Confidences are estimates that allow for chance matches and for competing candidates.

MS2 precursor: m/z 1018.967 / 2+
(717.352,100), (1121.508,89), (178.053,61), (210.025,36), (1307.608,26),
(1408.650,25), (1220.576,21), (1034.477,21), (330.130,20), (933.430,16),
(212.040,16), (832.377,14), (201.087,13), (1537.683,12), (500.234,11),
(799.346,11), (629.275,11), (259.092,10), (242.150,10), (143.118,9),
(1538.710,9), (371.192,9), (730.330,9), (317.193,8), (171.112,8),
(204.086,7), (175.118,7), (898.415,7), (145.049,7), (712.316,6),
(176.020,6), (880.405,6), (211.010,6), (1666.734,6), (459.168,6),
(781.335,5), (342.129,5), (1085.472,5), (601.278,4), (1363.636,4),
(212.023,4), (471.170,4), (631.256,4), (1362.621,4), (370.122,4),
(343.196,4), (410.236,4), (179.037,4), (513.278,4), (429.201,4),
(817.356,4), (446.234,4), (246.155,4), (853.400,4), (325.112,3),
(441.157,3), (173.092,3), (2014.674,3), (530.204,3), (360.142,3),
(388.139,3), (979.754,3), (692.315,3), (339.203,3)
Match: AVAEEETSVSTTDPSSEAAR
Estimated probability: 99%
Also possible: none found
Mods: none
Elemental formula: C81H133N23O38
Share of listed intensity explained: 69%
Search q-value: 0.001
Residues whose order the peaks leave open: A1-V2, P14-S16
Fragment assignments:
(717.352,100) "y7+", (1121.508,89) "y11+", (178.053,61) "?", (210.025,36) "?", (1307.608,26) "y13+",
(1408.650,25) "y14+", (1220.576,21) "y12+", (1034.477,21) "y10+", (330.130,20) "int AEE", (933.430,16) "y9+",
(212.040,16) "?", (832.377,14) "y8+", (201.087,13) "int AE", (1537.683,12) "y15+", (500.234,11) "b5+",
(799.346,11) "b8-H2O+", (629.275,11) "b6+", (259.092,10) "int EE", (242.150,10) "b3+", (143.118,9) "a2+",
(1538.710,9) "?", (371.192,9) "b4+", (730.330,9) "b7+", (317.193,8) "y3+", (171.112,8) "b2+",
(204.086,7) "?", (175.118,7) "y1+", (898.415,7) "b9-H2O+", (145.049,7) "?", (712.316,6) "b7-H2O+",
(176.020,6) "?", (880.405,6) "?", (211.010,6) "?", (1666.734,6) "y16+", (459.168,6) "int AEEE",
(781.335,5) "?", (342.129,5) "int EET-H2O", (1085.472,5) "?", (601.278,4) "a6+", (1363.636,4) "?",
(212.023,4) "?", (471.170,4) "?", (631.256,4) "?", (1362.621,4) "?", (370.122,4) "?",
(343.196,4) "a4+", (410.236,4) "?", (179.037,4) "?", (513.278,4) "?", (429.201,4) "?",
(817.356,4) "b8+", (446.234,4) "y4+", (246.155,4) "y2+", (853.400,4) "?", (325.112,3) "?",
(441.157,3) "?", (173.092,3) "int AE-CO", (2014.674,3) "?", (530.204,3) "?", (360.142,3) "int EET",
(388.139,3) "?", (979.754,3) "?", (692.315,3) "?", (339.203,3) "?"

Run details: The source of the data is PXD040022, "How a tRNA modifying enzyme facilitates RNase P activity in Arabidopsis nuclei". The sample was obtained from Nicotiana benthamiana. Conditions of this sample: material: leaves; extract: immunoprecipitation. Digest: trypsin. The experiment used Q Exactive as its mass spectrometer.